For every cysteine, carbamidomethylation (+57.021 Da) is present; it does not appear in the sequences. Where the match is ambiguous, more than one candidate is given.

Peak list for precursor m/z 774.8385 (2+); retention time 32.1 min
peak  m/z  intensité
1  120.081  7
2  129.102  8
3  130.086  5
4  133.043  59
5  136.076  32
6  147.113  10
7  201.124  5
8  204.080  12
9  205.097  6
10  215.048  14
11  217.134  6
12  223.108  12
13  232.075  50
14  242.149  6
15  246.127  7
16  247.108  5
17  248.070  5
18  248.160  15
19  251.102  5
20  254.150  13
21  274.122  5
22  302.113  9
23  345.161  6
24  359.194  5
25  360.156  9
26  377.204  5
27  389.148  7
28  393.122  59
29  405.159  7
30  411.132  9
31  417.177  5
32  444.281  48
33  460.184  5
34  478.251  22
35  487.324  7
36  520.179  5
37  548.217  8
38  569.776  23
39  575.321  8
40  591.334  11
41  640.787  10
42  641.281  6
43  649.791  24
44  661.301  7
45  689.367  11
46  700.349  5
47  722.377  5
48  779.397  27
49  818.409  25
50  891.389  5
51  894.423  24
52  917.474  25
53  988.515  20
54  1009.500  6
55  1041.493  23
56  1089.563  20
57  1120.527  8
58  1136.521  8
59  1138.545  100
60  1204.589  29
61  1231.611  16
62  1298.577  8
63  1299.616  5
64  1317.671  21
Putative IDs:
1. YSCPFDGMITETK (secure, 99%)
Modifications: only the fixed ones
Formula: C67H101N15O23S2
Matched intensity: 57%
Protein match: T-complex protein 1 subunit theta (CCT8, P50990)
Organism: Homo sapiens
Precursor neutral mass: 1547.662 Da
Peak labels: 120.081 (F immonium) | 129.102 (y1-H2O) | 130.086 (y1-NH3) | 133.043 (C(cam) immonium) | 136.076 (Y immonium) | 147.113 (y1) | 223.108 (a2) | 248.070 (int SC) | 248.160 (y2) | 251.102 (b2) | 359.194 (y3-H2O) | 360.156 (int PFD) | 377.204 (y3) | 393.122 (b3-H2O) | 405.159 (int CPF) | 411.132 (b3) | 417.177 (int PFDG) | 478.251 (y4) | 548.217 (int PFDGM) | 569.776 (y10²⁺) | 591.334 (y5) | 640.787 (y11-H2O²⁺) | 641.281 (y11-NH3²⁺) | 649.791 (y11²⁺) | 661.301 (int PFDGMI) | 722.377 (y6) | 779.397 (y7) | 894.423 (y8) | 1041.493 (y9) | 1120.527 (y10-H2O) | 1138.545 (y10) | 1298.577 (y11)

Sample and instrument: The sample derives from Homo sapiens. Experimental condition: run type: fraction series; strain: Hep3B; material: cells; health: hepatocellular carcinoma; method: Q Exactive, data-dependent LC-MS/MS; fraction: fraction 4. Fragmentation | HCD.